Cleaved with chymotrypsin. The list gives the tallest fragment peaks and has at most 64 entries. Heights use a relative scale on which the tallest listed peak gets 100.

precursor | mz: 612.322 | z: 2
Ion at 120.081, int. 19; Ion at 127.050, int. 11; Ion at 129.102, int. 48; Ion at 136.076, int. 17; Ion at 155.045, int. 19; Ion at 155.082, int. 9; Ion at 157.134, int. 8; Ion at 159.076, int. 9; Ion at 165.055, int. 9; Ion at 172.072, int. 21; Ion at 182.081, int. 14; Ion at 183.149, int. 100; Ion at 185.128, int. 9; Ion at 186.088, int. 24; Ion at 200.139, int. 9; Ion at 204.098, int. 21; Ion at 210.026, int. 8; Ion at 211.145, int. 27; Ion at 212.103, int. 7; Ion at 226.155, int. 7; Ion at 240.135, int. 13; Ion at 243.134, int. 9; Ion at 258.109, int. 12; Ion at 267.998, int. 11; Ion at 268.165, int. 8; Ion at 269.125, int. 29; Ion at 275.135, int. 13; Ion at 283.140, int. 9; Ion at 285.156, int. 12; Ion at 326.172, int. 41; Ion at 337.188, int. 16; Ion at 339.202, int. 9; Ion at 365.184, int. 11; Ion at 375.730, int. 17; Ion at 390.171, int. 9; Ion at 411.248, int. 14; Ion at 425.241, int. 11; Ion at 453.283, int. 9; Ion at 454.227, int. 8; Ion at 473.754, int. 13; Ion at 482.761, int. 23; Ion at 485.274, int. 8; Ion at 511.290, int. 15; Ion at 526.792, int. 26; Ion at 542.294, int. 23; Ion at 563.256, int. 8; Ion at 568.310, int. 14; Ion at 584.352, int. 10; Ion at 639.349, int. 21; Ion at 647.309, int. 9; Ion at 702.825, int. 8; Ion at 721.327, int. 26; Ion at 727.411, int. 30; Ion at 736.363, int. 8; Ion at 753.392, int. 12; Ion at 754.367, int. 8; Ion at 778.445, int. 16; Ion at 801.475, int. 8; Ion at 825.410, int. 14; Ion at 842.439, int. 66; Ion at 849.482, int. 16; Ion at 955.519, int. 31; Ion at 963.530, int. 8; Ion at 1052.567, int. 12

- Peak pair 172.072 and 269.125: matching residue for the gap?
  The separation is 97.053, consistent with proline (P) at residue mass 97.053.

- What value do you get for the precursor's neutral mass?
  From (m/z − 1.00728) × 2 we get 1222.629 Da.

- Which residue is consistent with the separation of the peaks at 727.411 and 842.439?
  That is a gap of 115.028, so it matches aspartate (D) (residue mass 115.027).

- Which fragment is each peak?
  y2 at 204.098, y3 at 275.135, y5 at 485.274, y6 at 542.294, y8 at 727.411, y9 at 842.439, y10 at 955.519, y11 at 1052.567, y11++ at 526.792, b2 at 172.072, b3 at 269.125, y2-H2O at 186.088, y3-NH3 at 258.109, y9-NH3 at 825.410, b2-NH3 at 155.045, b4-NH3 at 365.184, int(GPI) at 268.165, int(PID) at 326.172, int(GPIA) at 339.202, int(PIDGK) at 511.290, int(PIDGKG) at 568.310

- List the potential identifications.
  1. GNPIDGKGPIANA	secure, 99%

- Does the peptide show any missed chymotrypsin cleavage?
  No, none.